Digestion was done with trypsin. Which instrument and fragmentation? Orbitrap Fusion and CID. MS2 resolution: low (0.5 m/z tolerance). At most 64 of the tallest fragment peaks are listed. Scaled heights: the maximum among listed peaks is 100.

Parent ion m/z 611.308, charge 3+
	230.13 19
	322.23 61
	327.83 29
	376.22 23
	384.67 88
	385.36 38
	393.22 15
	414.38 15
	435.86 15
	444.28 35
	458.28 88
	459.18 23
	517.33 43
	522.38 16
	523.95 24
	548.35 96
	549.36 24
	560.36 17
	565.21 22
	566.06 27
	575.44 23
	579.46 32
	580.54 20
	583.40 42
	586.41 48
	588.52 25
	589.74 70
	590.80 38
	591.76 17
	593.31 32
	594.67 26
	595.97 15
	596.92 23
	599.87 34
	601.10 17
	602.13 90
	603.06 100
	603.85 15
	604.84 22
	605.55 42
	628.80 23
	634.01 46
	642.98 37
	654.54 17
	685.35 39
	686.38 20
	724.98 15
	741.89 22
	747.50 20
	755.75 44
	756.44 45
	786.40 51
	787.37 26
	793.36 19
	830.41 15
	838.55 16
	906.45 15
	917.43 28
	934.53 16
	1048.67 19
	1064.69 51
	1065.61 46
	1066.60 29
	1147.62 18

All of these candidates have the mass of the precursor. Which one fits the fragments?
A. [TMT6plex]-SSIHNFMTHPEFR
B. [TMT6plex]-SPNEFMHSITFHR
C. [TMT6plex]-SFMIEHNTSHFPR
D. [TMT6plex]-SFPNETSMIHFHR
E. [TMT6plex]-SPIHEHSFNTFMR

The answer is A, [TMT6plex]-SSIHNFMTHPEFR. b and y ion matches: 18 for A, 6 for B, 2 for C, 4 for D and 2 for E.

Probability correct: 0.99
Annotation: y(2) (322.23), y(4) (548.35), y(5) (685.35), y(6) (786.40), y(7) (917.43), y(9)^2+ (589.74), b(3) (517.33), b(4) (654.54), b(4)^2+ (327.83), b(6)^2+ (458.28), b(8) (1147.62), b(9)^2+ (642.98), b(11)^2+ (755.75), b(9)-H2O^2+ (634.01), a(2) (376.22), b(5)^2+ or y(6)-H2O^2+ (384.67), b(7)^2+ or y(8)-H2O^2+ (523.95), p-H2O^3+ (605.55), y(4) iso1 (549.36), y(5) iso1 (686.38), y(6) iso1 (787.37)